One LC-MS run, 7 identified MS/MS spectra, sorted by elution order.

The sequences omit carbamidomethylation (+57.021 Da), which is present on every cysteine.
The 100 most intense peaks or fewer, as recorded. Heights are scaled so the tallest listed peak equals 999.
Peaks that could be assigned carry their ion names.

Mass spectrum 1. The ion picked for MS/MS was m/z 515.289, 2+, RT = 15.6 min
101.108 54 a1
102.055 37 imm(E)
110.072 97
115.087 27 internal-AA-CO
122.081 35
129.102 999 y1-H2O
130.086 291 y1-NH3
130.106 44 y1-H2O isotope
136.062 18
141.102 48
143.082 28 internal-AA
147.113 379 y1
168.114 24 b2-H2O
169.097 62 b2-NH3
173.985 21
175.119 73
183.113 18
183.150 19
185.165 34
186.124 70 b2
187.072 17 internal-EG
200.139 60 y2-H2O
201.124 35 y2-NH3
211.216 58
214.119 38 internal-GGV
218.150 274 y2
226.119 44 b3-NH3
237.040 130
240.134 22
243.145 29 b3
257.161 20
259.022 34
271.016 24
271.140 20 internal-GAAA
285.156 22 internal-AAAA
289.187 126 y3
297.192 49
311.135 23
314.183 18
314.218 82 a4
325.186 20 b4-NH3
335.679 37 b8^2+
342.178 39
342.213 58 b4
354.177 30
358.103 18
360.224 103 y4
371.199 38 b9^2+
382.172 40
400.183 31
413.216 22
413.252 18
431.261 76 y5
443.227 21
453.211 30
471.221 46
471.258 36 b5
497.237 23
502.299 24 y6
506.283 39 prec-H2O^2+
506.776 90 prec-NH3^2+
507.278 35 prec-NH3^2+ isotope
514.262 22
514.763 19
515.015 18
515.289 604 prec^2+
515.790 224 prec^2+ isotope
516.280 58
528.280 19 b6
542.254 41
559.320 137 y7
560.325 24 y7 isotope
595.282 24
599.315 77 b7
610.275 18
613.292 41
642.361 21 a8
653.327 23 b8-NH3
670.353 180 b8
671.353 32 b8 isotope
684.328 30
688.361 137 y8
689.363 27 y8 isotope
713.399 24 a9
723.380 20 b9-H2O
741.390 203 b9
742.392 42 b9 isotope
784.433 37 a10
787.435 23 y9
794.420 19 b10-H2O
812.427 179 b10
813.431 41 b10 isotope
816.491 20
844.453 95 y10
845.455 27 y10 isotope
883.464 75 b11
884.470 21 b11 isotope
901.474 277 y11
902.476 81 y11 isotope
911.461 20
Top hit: KGGVEGAAAAAK
Conf.: confident
Monoisotopic mass: 1028.5615 Da; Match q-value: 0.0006

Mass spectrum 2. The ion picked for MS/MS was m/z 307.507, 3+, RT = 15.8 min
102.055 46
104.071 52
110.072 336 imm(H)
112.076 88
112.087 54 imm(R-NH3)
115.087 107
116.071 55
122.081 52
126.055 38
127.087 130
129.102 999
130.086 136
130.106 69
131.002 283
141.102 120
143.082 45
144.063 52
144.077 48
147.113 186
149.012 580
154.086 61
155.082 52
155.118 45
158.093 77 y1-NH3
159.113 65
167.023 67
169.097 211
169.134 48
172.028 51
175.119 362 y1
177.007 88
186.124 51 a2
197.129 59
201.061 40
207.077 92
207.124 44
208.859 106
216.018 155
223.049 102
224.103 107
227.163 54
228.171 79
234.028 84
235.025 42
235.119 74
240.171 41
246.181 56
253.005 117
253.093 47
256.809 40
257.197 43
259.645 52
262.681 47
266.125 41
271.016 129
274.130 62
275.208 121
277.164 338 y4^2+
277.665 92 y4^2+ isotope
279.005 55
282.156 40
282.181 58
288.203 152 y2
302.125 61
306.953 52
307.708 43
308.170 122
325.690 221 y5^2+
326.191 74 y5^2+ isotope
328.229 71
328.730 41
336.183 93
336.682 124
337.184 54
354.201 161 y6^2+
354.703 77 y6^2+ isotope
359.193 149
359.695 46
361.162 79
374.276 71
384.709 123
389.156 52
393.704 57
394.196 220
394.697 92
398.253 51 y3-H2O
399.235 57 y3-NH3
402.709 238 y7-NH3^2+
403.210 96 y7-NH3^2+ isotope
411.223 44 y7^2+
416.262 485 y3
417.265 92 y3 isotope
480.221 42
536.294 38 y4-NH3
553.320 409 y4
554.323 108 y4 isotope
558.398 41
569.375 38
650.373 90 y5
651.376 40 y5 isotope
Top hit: VNGPHQIR
Conf.: confident
Monoisotopic mass: 919.4988 Da; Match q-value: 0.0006

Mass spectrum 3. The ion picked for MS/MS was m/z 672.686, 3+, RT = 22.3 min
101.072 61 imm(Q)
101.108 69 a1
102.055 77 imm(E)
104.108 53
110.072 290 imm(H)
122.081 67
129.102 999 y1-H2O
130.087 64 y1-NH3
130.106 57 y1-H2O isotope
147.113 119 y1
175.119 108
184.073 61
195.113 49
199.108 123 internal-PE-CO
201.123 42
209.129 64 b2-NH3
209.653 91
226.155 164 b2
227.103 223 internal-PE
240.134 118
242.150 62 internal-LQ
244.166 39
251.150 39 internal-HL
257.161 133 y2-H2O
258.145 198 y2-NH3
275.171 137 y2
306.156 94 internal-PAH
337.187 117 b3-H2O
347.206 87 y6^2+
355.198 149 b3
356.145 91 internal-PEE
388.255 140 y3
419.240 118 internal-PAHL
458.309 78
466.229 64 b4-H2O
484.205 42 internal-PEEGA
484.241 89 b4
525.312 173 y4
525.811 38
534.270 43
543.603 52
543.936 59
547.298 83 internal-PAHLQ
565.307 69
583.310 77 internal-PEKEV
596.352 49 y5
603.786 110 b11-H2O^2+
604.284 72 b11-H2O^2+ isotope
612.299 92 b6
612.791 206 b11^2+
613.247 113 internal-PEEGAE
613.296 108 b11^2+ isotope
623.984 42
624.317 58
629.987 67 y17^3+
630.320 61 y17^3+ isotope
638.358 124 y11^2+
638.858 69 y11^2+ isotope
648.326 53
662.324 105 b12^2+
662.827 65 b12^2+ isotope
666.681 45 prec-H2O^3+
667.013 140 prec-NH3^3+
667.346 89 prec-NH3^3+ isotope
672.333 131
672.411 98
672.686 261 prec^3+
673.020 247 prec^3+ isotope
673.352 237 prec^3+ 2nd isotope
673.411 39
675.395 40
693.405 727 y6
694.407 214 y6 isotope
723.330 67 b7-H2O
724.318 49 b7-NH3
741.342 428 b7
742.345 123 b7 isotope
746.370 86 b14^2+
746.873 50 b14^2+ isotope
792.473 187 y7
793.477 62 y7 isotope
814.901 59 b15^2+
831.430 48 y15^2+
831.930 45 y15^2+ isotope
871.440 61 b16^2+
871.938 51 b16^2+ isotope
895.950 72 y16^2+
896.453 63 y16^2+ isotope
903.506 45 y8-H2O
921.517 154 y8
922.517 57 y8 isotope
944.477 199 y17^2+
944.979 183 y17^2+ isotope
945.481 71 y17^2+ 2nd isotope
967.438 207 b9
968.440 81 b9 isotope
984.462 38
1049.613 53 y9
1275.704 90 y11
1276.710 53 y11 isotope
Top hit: KPEEGAEPEKEVPAHLQK
Conf.: confident
Monoisotopic mass: 2015.0324 Da; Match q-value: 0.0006

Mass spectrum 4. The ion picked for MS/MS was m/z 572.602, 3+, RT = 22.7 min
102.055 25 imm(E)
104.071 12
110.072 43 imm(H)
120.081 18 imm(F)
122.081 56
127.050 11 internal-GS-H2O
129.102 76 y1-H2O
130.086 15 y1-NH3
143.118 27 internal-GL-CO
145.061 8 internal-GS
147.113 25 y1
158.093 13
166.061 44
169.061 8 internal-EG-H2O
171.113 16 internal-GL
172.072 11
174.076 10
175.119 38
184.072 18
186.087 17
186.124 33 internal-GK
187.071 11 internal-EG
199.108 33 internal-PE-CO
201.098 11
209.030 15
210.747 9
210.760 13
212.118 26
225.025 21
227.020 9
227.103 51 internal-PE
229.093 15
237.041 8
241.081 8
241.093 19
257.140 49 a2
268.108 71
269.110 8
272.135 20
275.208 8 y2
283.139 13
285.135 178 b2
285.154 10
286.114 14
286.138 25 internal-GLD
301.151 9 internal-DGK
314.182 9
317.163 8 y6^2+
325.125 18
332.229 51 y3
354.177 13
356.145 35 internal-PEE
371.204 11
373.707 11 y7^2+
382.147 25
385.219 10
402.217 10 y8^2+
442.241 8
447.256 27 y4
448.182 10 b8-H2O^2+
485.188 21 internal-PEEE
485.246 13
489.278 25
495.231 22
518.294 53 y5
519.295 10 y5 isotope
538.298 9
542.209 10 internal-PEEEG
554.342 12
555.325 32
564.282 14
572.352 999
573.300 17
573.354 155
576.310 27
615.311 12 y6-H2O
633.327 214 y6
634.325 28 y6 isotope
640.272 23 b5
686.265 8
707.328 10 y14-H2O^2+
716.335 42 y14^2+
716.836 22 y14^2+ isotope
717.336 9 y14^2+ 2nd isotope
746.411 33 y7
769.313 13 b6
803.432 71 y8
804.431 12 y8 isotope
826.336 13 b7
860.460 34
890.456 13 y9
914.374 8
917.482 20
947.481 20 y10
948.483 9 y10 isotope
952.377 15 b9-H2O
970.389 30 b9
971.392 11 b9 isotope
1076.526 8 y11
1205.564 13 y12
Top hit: FHPEEEGSGLDADGKK
Conf.: confident
Monoisotopic mass: 1714.7798 Da; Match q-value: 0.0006

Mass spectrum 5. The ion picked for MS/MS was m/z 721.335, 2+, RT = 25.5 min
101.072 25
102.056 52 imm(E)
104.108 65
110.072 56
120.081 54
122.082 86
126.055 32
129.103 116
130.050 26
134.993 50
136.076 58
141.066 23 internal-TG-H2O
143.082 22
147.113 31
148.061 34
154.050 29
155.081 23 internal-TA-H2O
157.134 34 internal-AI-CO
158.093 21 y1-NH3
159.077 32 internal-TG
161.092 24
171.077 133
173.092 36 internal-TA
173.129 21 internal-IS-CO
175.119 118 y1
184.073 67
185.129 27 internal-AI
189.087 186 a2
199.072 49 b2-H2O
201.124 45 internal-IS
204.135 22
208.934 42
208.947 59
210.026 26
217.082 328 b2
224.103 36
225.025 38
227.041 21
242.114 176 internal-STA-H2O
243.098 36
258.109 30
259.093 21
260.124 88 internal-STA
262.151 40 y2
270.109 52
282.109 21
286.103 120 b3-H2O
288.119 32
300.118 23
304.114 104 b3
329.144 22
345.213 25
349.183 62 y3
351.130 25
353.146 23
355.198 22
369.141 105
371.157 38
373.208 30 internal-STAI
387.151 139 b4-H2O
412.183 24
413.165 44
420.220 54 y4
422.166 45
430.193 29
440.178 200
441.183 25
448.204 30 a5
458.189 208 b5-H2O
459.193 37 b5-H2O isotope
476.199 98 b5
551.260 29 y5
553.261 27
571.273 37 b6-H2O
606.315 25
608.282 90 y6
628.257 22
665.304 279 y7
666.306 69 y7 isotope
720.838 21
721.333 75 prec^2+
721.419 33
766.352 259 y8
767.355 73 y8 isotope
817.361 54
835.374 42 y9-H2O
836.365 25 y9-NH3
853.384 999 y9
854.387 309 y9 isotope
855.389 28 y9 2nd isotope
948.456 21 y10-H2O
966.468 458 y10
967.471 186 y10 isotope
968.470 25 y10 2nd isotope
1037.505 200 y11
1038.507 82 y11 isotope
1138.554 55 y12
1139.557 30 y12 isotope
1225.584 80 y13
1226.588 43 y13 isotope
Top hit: SESTAISTGGMASSR
Conf.: confident
Monoisotopic mass: 1440.6515 Da; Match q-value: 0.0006

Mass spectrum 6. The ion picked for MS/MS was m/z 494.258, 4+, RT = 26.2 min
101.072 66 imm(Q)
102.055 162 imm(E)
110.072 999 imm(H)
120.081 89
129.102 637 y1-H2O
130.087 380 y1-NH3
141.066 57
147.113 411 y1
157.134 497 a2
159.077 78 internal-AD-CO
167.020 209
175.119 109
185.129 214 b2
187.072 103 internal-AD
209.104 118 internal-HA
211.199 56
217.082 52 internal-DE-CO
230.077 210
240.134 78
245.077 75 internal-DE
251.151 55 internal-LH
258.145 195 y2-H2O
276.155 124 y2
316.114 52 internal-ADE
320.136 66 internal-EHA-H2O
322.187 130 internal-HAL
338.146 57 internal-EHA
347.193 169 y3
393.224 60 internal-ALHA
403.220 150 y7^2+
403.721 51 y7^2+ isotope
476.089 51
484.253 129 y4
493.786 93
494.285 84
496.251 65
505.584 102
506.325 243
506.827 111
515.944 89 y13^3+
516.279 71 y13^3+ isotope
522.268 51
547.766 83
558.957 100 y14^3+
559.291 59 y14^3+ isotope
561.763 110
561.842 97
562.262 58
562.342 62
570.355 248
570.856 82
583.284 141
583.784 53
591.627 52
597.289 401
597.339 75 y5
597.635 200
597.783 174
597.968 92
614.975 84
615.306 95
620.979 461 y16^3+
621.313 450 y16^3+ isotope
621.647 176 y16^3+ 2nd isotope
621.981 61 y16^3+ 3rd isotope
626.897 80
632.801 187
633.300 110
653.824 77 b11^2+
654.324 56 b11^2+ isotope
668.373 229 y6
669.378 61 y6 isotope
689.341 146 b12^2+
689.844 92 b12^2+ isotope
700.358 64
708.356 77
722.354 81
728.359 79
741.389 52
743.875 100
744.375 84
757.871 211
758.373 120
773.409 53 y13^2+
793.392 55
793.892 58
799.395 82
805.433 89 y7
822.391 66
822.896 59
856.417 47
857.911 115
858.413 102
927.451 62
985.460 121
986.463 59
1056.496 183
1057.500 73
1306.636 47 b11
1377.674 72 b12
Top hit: LADEVRVEQEHALHAEK
Conf.: confident
Monoisotopic mass: 1972.9967 Da; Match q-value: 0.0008

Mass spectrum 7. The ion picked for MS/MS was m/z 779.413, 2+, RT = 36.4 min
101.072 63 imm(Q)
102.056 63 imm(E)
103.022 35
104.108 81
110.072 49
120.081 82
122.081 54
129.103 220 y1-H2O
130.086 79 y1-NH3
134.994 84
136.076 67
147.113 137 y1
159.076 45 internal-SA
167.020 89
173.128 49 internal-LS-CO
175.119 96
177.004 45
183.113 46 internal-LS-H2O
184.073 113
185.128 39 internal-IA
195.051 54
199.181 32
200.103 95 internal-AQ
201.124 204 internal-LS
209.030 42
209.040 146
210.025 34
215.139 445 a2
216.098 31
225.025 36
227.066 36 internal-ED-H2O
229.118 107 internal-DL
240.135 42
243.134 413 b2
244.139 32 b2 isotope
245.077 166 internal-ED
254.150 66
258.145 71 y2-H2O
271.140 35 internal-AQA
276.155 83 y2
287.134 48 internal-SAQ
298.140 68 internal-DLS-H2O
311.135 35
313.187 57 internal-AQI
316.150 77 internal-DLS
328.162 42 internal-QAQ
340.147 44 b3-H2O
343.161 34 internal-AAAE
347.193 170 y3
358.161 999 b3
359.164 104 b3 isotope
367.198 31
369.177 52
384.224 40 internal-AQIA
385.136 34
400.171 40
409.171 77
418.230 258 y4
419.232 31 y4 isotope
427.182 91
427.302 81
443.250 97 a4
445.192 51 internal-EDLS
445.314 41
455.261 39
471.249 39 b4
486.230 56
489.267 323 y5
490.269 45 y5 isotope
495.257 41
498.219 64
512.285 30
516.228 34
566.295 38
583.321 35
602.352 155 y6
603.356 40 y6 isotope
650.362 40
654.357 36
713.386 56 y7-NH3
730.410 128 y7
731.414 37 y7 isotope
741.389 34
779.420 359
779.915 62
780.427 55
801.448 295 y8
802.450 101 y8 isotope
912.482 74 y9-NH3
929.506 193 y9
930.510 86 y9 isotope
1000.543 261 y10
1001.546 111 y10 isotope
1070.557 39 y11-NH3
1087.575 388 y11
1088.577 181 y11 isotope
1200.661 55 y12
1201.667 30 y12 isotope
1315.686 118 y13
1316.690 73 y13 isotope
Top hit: IEDLSAQAQIAAAEK
Conf.: confident
Monoisotopic mass: 1556.8046 Da; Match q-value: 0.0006

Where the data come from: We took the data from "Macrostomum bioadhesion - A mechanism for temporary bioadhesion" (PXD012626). Source organism: Macrostomum lignano. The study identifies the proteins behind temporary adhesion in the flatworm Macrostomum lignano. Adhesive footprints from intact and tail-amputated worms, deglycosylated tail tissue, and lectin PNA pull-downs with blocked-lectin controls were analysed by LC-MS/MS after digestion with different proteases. Digestion was done with trypsin. Which instrument and fragmentation? Q Exactive and HCD.